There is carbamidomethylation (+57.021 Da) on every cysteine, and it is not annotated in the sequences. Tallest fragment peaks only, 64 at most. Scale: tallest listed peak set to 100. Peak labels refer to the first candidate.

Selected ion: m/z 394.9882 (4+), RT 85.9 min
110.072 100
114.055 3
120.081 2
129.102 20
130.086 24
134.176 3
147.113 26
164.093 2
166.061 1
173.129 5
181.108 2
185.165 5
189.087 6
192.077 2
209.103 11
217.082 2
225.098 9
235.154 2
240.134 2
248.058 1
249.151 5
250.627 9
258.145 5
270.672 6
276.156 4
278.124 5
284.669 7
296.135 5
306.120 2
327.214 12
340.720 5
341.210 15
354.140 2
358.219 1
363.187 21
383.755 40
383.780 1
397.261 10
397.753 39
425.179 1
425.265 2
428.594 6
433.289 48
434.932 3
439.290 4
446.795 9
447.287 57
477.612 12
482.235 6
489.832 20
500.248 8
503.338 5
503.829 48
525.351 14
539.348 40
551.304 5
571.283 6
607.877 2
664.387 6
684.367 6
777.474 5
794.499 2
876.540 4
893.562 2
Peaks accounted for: {"y1 +K": 147.11, "y2 +E": 276.16, "y3 +S": 363.19, "y4 +H": 500.25, "y4(2+)": 250.63, "y5 +A": 571.28, "y6 +L": 684.37, "b1 +(ac)-A": 114.06, "b4(2+) +ARR": 249.15, "b5(2+) +A": 284.67, "b6(2+) +L": 341.21, "b7 +I": 794.50, "b7(2+)": 397.75, "b8 +V": 893.56, "b8(2+)": 447.29, "b9(2+) +L": 503.83, "b10(2+) +A": 539.35, "b11(2+) +H": 607.88, "b13(3+) +SE": 477.61, "y1-18": 129.10, "y1-17": 130.09, "y2-18": 258.15, "y4-18": 482.24, "b5-17": 551.30, "b6-17": 664.39, "b7-17": 777.47, "b8-17": 876.54, "internal-AH-28": 181.11, "internal-SE-28": 189.09, "internal-AH": 209.10, "internal-SE": 217.08, "internal-HS": 225.10, "internal-AHS-18": 278.12, "internal-AHS": 296.14, "internal-HSE": 354.14, "internal-AHSE": 425.18, "Imm-H": 110.07}
Sequence: (ac)-AARRALIVLAHSEK (0.99)
Modified residues: acetylation on the N-terminus
Theoretical neutral mass: 1575.9209 Da
Precursor mass error: +1.8 ppm
Matched intensity: 71%
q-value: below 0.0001
Protein match: NAD(P)H dehydrogenase [quinone] 1 (Nqo1, Q64669)
Location: 2-15
Taxon: Mus musculus
Observed mass: 1575.924 Da

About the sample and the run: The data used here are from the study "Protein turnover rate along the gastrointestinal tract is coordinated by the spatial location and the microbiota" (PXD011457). Sample: Mus musculus. Sample conditions: fraction: SAX fraction pH 11. The sample was digested using trypsin. Fragmentation was done with HCD.